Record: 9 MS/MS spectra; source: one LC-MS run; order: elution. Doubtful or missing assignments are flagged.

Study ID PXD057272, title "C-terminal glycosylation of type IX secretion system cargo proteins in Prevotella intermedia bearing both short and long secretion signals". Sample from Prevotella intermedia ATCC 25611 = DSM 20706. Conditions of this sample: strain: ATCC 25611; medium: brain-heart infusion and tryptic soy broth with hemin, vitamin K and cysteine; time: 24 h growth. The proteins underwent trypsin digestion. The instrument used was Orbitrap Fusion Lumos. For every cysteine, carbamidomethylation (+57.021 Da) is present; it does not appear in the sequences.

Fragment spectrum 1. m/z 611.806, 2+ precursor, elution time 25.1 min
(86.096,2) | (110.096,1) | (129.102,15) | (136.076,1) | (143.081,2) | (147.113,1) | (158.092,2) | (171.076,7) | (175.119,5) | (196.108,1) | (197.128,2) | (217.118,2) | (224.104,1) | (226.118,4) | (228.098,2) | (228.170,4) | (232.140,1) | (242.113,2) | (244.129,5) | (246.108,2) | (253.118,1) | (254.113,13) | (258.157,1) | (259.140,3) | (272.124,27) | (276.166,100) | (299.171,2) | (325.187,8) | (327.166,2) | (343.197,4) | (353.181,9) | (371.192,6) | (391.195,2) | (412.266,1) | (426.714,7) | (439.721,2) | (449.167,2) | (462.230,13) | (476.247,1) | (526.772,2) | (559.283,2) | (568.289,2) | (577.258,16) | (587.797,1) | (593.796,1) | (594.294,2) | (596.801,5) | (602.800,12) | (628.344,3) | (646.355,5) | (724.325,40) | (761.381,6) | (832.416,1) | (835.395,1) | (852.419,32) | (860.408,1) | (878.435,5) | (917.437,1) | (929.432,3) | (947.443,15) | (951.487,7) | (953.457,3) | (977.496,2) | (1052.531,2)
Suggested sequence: [Delta:H(2)C(2)]-SGTVKFDADTR - favoured, 80%
Annotation: y1 +R 175.12; y2 +T 276.17; y3 +D 391.20; y4 +A 462.23; y5 +D 577.26; y6 +F 724.33; y7 +K 852.42; y7^2 426.71; y8 +V 951.49; y8^2 476.25; y9 +T 1052.53; y9^2 526.77; b2 +[Delta:H(2)C(2)]-SG 171.08; b3 +T 272.12; b4 +V 371.19; b6 +KF 646.36; b7 +D 761.38; b8 +A 832.42; b9 +D 947.44; y1-NH3 158.09; y2-H2O 258.16; y2-NH3 259.14; y7-NH3 835.40; b3-H2O 254.11; b4-H2O 353.18; b6-H2O 628.34; b9-H2O 929.43; a2 143.08; a3 244.13; a4 343.20; prec-H2O^2 602.80; int. VK 228.17; int. FDAD 449.17

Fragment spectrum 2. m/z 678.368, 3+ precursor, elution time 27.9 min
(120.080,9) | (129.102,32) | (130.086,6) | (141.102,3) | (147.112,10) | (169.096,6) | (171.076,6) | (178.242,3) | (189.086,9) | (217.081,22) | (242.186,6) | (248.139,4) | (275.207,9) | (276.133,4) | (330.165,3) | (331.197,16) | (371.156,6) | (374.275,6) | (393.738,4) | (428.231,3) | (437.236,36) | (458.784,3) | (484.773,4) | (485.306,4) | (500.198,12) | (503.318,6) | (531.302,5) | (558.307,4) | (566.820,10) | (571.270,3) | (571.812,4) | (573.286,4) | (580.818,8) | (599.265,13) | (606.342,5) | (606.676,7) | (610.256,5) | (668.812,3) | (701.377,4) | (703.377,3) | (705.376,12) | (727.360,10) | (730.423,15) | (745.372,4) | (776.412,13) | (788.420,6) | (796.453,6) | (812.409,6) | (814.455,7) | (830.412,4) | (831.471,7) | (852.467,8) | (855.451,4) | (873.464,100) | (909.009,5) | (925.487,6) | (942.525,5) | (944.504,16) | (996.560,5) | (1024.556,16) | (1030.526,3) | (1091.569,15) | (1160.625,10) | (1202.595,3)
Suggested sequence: QITEVQRDASIDPFGVKK via the M+2 peak - favoured, 65%
Annotation: y1 +K 147.11; y2 +K 275.21; y3 +V 374.28; y10^2 531.30; b7^2 428.23; b13^2 727.36; y1-H2O 129.10; y1-NH3 130.09; F immonium 120.08

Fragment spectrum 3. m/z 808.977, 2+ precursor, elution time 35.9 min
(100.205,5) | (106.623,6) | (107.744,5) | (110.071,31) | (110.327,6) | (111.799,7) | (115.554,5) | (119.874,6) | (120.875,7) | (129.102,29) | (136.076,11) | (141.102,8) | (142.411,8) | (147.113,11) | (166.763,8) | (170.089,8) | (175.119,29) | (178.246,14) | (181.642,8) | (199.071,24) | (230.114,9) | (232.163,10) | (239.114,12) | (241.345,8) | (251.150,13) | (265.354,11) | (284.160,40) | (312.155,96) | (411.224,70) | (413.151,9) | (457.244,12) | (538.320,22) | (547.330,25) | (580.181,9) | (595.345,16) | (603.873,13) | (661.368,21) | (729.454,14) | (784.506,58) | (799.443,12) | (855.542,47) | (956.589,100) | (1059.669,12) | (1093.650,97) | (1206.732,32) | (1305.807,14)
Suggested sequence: [Delta:H(2)C(2)]-DGIVIHTAPISALKR - probable, 85%
Annotation: y1 +R 175.12; y7 784.51; y8 +A 855.54; y9 +T 956.59; y10 +H 1093.65; y10^2 547.33; y11 +I 1206.73; y11^2 603.87; y12 +V 1305.81; b2 +[Delta:H(2)C(2)]-DG 199.07; b3 +I 312.16; b4 +V 411.22; b6 +IH 661.37; y10-H2O^2 538.32; y14-H2O^2 729.45; a3 284.16; int. HT 239.11; int. IH 251.15; H immonium 110.07

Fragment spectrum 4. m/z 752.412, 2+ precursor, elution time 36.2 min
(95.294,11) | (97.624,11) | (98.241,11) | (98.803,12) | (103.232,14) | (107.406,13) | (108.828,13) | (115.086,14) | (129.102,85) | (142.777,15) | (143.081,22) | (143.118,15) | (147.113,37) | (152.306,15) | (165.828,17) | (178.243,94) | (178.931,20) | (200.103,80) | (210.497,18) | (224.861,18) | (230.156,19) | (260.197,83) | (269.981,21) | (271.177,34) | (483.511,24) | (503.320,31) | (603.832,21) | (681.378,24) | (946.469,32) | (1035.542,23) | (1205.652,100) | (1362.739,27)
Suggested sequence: AAGVGLW[Dioxidation]NSIKDLK - uncertain, 45%; else AAGVGIW[Dioxidation]NSIKDLK - uncertain, 45%
Annotation (first sequence): y1 +K 147.11; y2 +L 260.20; y4 +KD 503.32; y8 1035.54; y10 +GL 1205.65; y12^2 +GV 681.38; b2 +AA 143.08; b3 +G 200.10; y1-H2O 129.10; a2 115.09

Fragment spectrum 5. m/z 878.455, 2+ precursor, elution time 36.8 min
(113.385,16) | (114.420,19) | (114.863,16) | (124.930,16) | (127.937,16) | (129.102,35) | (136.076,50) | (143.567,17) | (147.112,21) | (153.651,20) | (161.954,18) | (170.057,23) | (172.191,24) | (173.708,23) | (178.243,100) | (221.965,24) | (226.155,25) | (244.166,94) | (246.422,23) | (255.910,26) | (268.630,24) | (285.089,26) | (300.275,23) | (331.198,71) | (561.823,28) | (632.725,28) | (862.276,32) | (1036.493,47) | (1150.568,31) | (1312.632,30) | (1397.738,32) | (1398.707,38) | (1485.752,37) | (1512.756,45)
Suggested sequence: RVSW[Oxidation]YAEQLYISPK - outside chance, 35%
Annotation: y1 +K 147.11; y2 +P 244.17; y3 +S 331.20; b8 1036.49; b10 +LY 1312.63; b12 +IS 1512.76; y1-H2O 129.10; y2-H2O 226.16; Y immonium 136.08

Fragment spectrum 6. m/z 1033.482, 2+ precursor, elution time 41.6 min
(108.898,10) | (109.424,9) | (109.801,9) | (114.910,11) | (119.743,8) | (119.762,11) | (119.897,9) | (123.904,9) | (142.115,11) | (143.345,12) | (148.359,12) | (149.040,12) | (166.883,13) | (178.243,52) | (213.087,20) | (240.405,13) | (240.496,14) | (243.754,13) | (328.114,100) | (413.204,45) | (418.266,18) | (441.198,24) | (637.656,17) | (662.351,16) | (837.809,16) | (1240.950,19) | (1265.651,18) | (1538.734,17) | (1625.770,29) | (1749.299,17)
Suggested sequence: PDDISSADYVQDVDQSALK - probable, 90%
Annotation: y4 418.27; y14 1538.73; y15 +S 1625.77; b2 +PD 213.09; b3 +D 328.11; b4 +I 441.20; a4 413.20

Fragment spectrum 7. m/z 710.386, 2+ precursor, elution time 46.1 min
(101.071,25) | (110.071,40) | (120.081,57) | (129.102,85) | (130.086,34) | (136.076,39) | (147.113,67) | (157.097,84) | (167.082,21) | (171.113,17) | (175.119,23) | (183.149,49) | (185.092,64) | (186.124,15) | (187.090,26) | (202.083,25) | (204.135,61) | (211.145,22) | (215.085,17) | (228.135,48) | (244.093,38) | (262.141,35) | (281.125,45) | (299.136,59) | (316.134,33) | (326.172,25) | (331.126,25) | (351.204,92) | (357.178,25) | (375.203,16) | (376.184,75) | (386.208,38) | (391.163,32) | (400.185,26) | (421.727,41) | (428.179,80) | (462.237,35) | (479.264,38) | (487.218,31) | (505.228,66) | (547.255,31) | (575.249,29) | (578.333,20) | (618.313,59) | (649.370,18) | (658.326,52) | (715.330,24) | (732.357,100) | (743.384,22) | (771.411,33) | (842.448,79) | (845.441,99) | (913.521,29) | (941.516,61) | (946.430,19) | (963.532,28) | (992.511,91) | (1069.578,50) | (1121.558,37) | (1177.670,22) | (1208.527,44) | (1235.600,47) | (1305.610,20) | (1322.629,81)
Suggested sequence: M[Oxidation]IT[Dehydrated]LSNIAVQFGK - favoured, 65%
Annotation: y1 +K 147.11; y2 +G 204.14; y3 +F 351.20; y4 +Q 479.26; y5 +V 578.33; y6 +A 649.37; y9 +SNI 963.53; b6 658.33; b7 +I 771.41; b8 +A 842.45; b9 +V 941.52; b10 +Q 1069.58; y1-H2O 129.10; y1-NH3 130.09; y2-H2O 186.12; y4-NH3 462.24; a9 913.52; int. VQF 375.20; int. SNIA 386.21; Q immonium 101.07; F immonium 120.08

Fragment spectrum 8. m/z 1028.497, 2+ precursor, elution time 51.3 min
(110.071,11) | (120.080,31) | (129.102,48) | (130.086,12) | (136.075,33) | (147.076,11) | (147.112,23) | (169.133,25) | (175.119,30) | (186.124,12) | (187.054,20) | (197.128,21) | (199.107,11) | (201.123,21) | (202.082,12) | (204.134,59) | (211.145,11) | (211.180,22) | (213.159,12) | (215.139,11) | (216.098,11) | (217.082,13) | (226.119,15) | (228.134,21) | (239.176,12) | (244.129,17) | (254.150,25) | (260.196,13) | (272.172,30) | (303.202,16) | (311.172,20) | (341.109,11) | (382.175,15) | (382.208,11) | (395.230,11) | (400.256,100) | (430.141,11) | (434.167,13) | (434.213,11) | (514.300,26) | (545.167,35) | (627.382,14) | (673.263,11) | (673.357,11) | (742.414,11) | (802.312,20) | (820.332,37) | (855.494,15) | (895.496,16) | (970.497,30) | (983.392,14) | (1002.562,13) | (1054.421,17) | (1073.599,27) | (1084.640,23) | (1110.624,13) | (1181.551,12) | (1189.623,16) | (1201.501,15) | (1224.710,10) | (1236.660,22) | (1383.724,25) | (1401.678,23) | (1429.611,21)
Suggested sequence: CAESD[Dehydrated]KFYAFLDINPVGK - outside chance, 35%; else CAE[Dehydrated]SDKFYAFLDINPVGK - outside chance, 30%; else CAES[Dehydrated]DKFYAFLDINPVGK - outside chance, 25%
Annotation (first sequence): y1 +K 147.11; y2 +G 204.13; y3 +V 303.20; y4 +P 400.26; y5 +N 514.30; y6 +I 627.38; y7 +D 742.41; y8 +L 855.49; y9 +F 1002.56; y10 +A 1073.60; y11 +Y 1236.66; y12 +F 1383.72; b5 545.17; b6 +K 673.26; b7 +F 820.33; b8 +Y 983.39; b9 +A 1054.42; b10 +F 1201.50; b12 +LD 1429.61; y1-H2O 129.10; y1-NH3 130.09; y2-H2O 186.12; b4-H2O 430.14; b7-H2O 802.31; int. PV-CO 169.13; int. PV 197.13; int. ES 217.08; int. D[Dehydrated]K 226.12; int. IN 228.13; int. PVG 254.15; int. NPV 311.17; int. FYA 382.18; F immonium 120.08; Y immonium 136.08

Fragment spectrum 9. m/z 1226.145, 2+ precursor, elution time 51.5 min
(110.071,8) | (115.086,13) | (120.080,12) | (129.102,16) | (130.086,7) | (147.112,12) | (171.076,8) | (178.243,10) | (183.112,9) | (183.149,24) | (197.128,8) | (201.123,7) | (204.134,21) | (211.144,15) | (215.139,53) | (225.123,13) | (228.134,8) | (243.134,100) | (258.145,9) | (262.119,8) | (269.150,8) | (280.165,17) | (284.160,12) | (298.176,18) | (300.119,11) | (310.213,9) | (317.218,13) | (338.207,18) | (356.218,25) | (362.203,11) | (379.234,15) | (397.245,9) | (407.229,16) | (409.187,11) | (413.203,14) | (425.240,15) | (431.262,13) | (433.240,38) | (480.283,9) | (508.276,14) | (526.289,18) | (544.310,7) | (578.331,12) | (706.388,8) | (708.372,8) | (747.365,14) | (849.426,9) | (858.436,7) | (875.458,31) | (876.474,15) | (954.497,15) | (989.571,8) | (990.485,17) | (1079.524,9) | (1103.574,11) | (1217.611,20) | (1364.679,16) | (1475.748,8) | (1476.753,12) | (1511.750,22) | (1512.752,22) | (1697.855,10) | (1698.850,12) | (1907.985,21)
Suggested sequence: ELISTPISVFFNIDNTNIASQK - favoured, 75%
Annotation: y1 +K 147.11; y3 +SQ 362.20; y4 +A 433.24; y8 875.46; y9 +D 990.49; y10 +I 1103.57; y11 +N 1217.61; y12 +F 1364.68; y13 +F 1511.75; y15 +SV 1697.86; y15^2 849.43; y17 +PI 1907.99; y17^2 954.50; b2 +EL 243.13; b3 +I 356.22; y1-H2O 129.10; y1-NH3 130.09; y2-NH3 258.15; y8-NH3 858.44; b2-H2O 225.12; b3-H2O 338.21; b4-H2O 425.24; b5-H2O 526.29; a2 215.14; int. IS-H2O 183.11; int. PI-CO 183.15; int. IS 201.12; int. PI 211.14; int. NI 228.13; int. FN 262.12; int. PIS-H2O 280.17; int. PIS 298.18; int. PISV 397.25; int. FFN 409.19; int. PISVF 544.31; F immonium 120.08; y13 M+1 1512.75; y15 M+1 1698.85